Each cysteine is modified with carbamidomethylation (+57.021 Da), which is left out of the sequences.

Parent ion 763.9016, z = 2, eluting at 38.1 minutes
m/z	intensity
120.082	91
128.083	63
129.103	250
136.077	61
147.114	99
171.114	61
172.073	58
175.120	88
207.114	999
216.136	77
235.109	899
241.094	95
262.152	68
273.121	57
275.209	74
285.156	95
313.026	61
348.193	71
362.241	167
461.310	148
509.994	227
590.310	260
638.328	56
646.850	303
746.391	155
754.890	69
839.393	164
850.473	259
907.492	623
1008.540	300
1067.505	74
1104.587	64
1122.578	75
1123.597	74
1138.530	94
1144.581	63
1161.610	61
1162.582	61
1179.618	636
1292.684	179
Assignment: SFIGNTGPYEVSKK
Conf.: 99%
Molecular formula: C69H107N17O22
Mass error: +7.2 ppm
Share of listed intensity explained: 82%
Protein: Translin-associated protein X (TSNAX, Q99598)
Position in protein: 229-242
Observed mass: 1525.789 Da
Residues whose order the peaks leave open: S1-F2, P8-E10
Peaks accounted for: [(120.082, "immonium F"), (129.103, "y1-H2O"), (136.077, "immonium Y"), (147.114, "y1"), (171.114, "int. IG"), (172.073, "int. GN"), (207.114, "a2"), (216.136, "int. SK"), (235.109, "b2"), (273.121, "int. GNT"), (275.209, "y2"), (285.156, "int. IGN"), (348.193, "b3"), (362.241, "y3"), (461.310, "y4"), (590.310, "y11^2"), (646.850, "y12^2"), (754.890, "prec-H2O^2"), (850.473, "y7"), (907.492, "y8"), (1008.540, "y9"), (1104.587, "y10-H2O"), (1122.578, "y10"), (1162.582, "y11-NH3"), (1179.618, "y11"), (1292.684, "y12")]

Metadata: Organism of origin: Homo sapiens. Method used for fragmentation: HCD.